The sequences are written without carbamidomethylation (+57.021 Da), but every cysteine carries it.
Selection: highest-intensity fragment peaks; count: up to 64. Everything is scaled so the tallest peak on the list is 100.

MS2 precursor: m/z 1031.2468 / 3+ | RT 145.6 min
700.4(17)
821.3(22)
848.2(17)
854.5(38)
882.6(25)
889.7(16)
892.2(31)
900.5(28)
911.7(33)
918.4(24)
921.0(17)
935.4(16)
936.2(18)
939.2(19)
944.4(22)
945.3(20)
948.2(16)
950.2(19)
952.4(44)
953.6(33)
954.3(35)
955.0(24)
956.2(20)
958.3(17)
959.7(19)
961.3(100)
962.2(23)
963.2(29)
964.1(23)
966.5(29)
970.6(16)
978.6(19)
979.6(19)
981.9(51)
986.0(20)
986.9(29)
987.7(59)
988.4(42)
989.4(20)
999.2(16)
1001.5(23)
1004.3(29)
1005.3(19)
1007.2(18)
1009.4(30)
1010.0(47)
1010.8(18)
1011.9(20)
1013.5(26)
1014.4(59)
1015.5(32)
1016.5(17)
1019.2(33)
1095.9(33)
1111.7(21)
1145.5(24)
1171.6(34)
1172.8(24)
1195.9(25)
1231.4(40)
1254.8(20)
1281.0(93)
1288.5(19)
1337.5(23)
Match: RTTVEIKIIEGEPNLKVPGN[Deamidated]VTAVLGETL (0.50) or RTTVEIKIIEGEPN[Deamidated]LKVPGNVTAVLGETL (0.30) or none of these (0.20)
Same sequence; the site is what is uncertain.
Observed mass: 3090.719 Da
Marked peaks (first sequence):
| m/z | ion |
|---|---|
| 961.3 | b17²⁺ |
| 1281.0 | b24²⁺ |
| 987.7 | b28³⁺ |
| 1010.0 | b18²⁺ |
| 1231.4 | b23²⁺ |
| 854.5 | b24³⁺ |
| 1171.6 | y12 |
| 1095.9 | b20²⁺ |
| 911.7 | b16²⁺ |
| 892.2 | b25³⁺ |
| 1195.9 | b22²⁺ |
| 1172.8 | y12 isotope |
| 1337.5 | b25²⁺ |
| 700.4 | b6 |

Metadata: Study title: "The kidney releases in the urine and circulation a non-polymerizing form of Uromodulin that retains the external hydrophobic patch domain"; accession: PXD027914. Species of origin: Homo sapiens. Sample conditions: method: Orbitrap Fusion Lumos, chymotrypsin digest, CID. The peptides come from proteins digested with chymotrypsin. The peptide ions were fragmented by CID. Fragment tolerance: 0.5 m/z.